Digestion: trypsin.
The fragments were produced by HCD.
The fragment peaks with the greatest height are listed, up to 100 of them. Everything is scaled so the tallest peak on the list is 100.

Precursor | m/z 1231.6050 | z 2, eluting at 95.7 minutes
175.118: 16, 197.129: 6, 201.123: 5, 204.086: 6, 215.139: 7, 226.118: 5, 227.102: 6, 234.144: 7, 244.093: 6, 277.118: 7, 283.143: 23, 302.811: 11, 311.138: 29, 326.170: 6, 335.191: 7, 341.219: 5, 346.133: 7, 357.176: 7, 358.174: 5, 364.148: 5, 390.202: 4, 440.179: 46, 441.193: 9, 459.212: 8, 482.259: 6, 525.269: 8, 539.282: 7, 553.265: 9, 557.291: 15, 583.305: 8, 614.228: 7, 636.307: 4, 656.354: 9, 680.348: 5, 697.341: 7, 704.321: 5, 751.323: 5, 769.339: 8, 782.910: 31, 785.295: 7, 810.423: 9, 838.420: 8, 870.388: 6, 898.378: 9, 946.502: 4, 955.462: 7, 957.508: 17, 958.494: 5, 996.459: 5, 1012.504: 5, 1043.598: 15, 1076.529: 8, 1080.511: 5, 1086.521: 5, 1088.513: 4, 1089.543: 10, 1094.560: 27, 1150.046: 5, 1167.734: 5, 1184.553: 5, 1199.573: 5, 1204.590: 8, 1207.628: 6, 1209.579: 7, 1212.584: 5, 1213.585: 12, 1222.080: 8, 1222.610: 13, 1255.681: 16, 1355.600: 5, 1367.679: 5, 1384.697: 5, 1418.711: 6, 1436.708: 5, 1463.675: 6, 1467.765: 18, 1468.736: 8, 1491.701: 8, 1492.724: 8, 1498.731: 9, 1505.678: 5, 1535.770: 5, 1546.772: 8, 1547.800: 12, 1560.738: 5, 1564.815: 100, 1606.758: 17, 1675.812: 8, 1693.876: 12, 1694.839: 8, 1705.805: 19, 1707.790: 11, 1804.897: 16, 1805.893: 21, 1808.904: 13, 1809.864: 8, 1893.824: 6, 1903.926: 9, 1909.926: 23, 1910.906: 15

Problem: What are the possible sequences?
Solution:
1. YFEITDEPPYIHFLNTFTSK (99%)

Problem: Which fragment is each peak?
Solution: 197.129 -> internal IT-18; 215.139 -> internal IT; 227.102 -> internal EP; 234.144 -> y2; 277.118 -> internal FE; 283.143 -> a2; 311.138 -> b2; 335.191 -> y3; 358.174 -> internal PPY; 390.202 -> internal FEI; 440.179 -> b3; 482.259 -> y4; 525.269 -> a4; 553.265 -> b4; 583.305 -> y5; 636.307 -> b5-18; 697.341 -> y6; 751.323 -> b6-18; 769.339 -> b6; 782.910 -> y13^2; 810.423 -> y7; 838.420 -> y14-18^2; 870.388 -> a7; 898.378 -> b7; 955.462 -> y16^2; 957.508 -> y8; 1076.529 -> y18^2; 1094.560 -> y9; 1150.046 -> y19^2; 1207.628 -> y10; 1467.765 -> y12; 1505.678 -> b12; 1547.800 -> y13-17; 1564.815 -> y13; 1693.876 -> y14; 1808.904 -> y15; 1909.926 -> y16

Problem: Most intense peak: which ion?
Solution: m/z 1564.815: y13, the last 13 residues (PPYIHFLNTFTSK), charge 1+.

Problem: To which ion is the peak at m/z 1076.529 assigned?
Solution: The annotation at m/z 1076.529 is y18^2, which stands for the last 18 residues (EITDEPPYIHFLNTFTSK), charge 2+.

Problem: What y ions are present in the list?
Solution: y2, y3, y4, y5, y6, y7, y8, y9, y10, y12, y13, y14, y15, y16, y18 and y19.